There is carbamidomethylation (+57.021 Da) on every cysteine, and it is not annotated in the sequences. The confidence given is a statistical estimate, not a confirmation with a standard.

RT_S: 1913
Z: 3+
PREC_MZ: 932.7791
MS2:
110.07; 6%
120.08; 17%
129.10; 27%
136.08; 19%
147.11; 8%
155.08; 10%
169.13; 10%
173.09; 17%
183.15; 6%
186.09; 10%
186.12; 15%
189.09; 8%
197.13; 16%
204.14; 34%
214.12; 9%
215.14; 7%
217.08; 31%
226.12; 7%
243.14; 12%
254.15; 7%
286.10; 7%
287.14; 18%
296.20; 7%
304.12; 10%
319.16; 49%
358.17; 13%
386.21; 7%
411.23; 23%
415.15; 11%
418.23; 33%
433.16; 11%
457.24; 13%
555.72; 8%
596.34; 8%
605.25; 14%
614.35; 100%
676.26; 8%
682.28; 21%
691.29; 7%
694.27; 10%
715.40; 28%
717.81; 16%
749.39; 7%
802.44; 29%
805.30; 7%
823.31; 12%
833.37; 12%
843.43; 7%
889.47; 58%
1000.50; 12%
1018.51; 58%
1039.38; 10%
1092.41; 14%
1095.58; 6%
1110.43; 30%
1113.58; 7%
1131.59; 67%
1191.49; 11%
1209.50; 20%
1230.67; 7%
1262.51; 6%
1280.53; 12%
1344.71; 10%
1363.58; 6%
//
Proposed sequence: TDSEGGFETDAVATANVLESSTPVVDGK, very strong
Formula: C117H186N30O49
Precursor error: +6.1 ppm
Bond coverage: 21 of 27
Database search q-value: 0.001
Measured neutral mass: 2795.315 Da
Order not fixed by the main ion series: T1-D2, G5-F7, T9-D10, T14-A15, P23-V24
Fragment matches: y1 147.11, y2 204.14, y3 319.16, y4 418.23, y6 614.35, y7 715.40, y8 802.44, y9 889.47, y10 1018.51, y11 1131.59, y12 1230.67, y13 1344.71, b2 217.08, b3 304.12, b4 433.16, b7 694.27, b8 823.31, b10 1039.38, b11 1110.43, b12 1209.50, b13 1280.53, y1-18 129.10, y2-18 186.12, y6-18 596.34, y10-18 1000.50, y11-18 1113.58, b3-18 286.10, b4-18 415.15, b7-18 676.26, b8-18 805.30, b11-18 1092.41, b12-18 1191.49, b13-18 1262.51, b14-18 1363.58, a2 189.09, int. AT-18 155.08, int. PV-28 169.13, int. AT 173.09, int. AN 186.09, int. PV 197.13, int. NV 214.12, int. LE-28 215.14, int. LE 243.14, int. TAN 287.14, int. PVV 296.20, int. ATAN 358.17, int. TANV 386.21, int. PVVD 411.23, F immonium 120.08

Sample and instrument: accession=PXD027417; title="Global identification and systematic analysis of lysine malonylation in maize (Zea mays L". Biological source: Zea mays. Sample conditions: strain: Qingnong-11; material: young leaves; time: four-leaf stage; setting: greenhouse, 25 °C; extract: anti-malonyllysine antibody enrichment of tryptic peptides. Proteolytic enzyme: trypsin. MS2 spectra: HCD, acquired on Q Exactive Plus.